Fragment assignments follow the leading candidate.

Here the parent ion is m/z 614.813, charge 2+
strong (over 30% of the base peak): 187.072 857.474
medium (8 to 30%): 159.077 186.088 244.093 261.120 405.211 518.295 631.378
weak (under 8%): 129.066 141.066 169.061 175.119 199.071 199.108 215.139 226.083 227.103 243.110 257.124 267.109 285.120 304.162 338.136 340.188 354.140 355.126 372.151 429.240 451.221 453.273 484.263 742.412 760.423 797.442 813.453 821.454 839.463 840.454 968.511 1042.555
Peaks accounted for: {"y1": 175.119, "y2": 304.162, "y3": 405.211, "y4": 518.295, "y5": 631.378, "y6": 760.423, "y7": 857.474, "y7++": 429.240, "y9": 1042.555, "b2": 187.072, "b3": 244.093, "b4": 372.151, "y6-H2O": 742.412, "y7-H2O": 839.463, "y7-NH3": 840.454, "y8-NH3": 968.511, "y8-H2O++": 484.263, "b2-H2O": 169.061, "b3-H2O": 226.083, "b4-H2O": 354.140, "b4-NH3": 355.126, "a2": 159.077, "int AG": 129.066, "int GQ": 186.088, "int PE-CO": 199.108, "int LT": 215.139, "int PE": 227.103, "int AGQ": 257.124, "int PEL": 340.188, "int PELL": 453.273}
Sequences that fit:
- DAGQPELLTER	99%
Calculated monoisotopic mass: 1227.6095 Da | Matched intensity: 89% | Bond coverage: 9 of 10 | Organism: Homo sapiens | Order taken from the database: D1-A2

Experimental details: The sample was taken from Homo sapiens. Fragmented using HCD.